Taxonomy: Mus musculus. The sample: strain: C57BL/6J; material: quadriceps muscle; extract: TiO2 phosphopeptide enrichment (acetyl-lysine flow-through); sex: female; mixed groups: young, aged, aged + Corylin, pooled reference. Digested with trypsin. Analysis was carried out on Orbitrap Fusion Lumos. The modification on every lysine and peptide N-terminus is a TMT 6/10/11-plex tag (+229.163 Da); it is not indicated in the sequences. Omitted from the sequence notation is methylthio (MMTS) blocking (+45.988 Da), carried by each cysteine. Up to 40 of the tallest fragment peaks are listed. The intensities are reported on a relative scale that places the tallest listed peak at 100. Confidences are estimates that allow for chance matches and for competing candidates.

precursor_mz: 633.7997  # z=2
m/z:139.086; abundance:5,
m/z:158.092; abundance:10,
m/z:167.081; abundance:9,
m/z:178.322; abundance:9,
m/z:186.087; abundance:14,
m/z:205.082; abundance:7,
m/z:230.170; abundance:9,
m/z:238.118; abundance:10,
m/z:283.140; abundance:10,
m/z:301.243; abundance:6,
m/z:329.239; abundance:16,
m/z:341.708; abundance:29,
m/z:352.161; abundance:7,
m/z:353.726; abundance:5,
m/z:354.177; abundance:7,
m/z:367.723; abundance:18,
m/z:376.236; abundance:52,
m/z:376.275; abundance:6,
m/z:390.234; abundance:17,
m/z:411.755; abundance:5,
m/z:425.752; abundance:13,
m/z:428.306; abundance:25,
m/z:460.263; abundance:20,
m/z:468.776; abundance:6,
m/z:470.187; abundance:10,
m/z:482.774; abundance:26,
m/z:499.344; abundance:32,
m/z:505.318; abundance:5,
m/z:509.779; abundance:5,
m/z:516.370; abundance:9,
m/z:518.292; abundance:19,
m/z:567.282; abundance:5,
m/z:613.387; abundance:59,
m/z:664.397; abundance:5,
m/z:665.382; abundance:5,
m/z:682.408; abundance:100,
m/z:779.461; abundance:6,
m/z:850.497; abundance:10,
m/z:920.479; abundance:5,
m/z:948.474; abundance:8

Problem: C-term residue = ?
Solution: D = aspartate.

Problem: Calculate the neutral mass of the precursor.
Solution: 1265.585 Da. Working: subtract the proton mass 1.00728 from the m/z, then multiply by 2.

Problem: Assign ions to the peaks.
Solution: b5-H3PO4 = 682.408, b4 = 613.387, b3 = 499.344, b2 = 428.306, b1 = 329.239, AN internal = 186.087, AN-CO internal = 158.092, PAN internal = 283.140, b7-H3PO4 = 850.497, y5-NH3 = 470.187, tag ion = 230.170, b7 = 948.474, y2 = 205.082, PANA internal = 354.177, b6-H3PO4 = 779.461, a1 = 301.243, a7 = 920.479

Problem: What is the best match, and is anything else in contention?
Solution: VVANS[Phospho]PANAD
Chance of being right: 0.99

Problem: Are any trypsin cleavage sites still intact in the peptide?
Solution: No, none.

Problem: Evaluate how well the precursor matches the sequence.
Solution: The calculated value is m/z 633.8001, and the resulting error is -0.6 ppm.

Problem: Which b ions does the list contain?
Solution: b1, b2, b3, b4 and b7.